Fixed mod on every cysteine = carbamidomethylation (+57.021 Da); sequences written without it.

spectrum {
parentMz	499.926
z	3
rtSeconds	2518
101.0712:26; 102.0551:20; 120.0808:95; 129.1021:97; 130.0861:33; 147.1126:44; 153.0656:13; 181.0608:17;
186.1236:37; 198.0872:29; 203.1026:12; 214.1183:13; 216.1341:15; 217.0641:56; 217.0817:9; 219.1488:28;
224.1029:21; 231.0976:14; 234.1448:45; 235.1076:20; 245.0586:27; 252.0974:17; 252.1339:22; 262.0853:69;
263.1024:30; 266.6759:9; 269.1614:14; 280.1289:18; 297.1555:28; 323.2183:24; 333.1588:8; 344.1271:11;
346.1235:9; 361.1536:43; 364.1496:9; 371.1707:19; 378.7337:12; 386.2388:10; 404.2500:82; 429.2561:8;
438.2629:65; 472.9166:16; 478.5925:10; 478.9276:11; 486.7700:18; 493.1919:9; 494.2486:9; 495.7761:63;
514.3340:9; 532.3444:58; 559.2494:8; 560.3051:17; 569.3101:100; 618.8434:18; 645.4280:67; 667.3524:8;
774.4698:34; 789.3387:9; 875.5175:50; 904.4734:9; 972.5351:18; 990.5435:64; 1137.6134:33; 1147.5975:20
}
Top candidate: M[+15.9949]NVFDTELKGLSK - 99%
Monoisotopic mass: 1496.7545 Da | Bonds covered: 10 of 12 | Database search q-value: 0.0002 | From protein: Sarcoplasmic/endoplasmic reticulum calcium ATPase 2 (ATP2A2, P16615) | Protein positions: 452-464 | Organism: Homo sapiens | Neutral mass: 1496.756 Da
Peak labels: y1 (147.1126), y2 (234.1448), y4 (404.2500), y5 (532.3444), y5^2 (266.6759), y6 (645.4280), y6^2 (323.2183), y7 (774.4698), y8 (875.5175), y8^2 (438.2629), y9 (990.5435), y9^2 (495.7761), y10 (1137.6134), y10^2 (569.3101), y11^2 (618.8434), b2 (262.0853), b3 (361.1536), y1-H2O (129.1021), y1-NH3 (130.0861), y2-H2O (216.1341), y4-H2O (386.2388), y5-H2O (514.3340), y7-H2O^2 (378.7337), y8-H2O^2 (429.2561), y9-H2O (972.5351), y9-H2O^2 (486.7700), y10-H2O^2 (560.3051), y12-NH3^2 (667.3524), b2-CH4SO (198.0872), b2-NH3 (245.0586), b3-CH4SO (297.1555), b3-NH3 (344.1271), b5-CH4SO (559.2494), b7-CH4SO (789.3387), a3 (333.1588), precursor-CH4SO^3 (478.5925), precursor-NH3^3 (494.2486), internal KG (186.1236), internal TE-CO (203.1026), internal NV (214.1183), internal DT (217.0817), internal TE (231.0976), internal FD-CO (235.1076), internal FD (263.1024), internal DTE (346.1235), internal FDT (364.1496), internal FDTE (493.1919), immonium E (102.0551), immonium F (120.0808), precursor-CH4SO^3 13C (478.9276)

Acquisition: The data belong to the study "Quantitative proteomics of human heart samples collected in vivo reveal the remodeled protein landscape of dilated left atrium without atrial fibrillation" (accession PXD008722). This sample is of Homo sapiens origin. Sample details: material: right atrium biopsy; clinical group: mitral valve regurgitation; fraction: 1. The protease used was trypsin. Acquisition details: instrument Q Exactive, fragmentation HCD.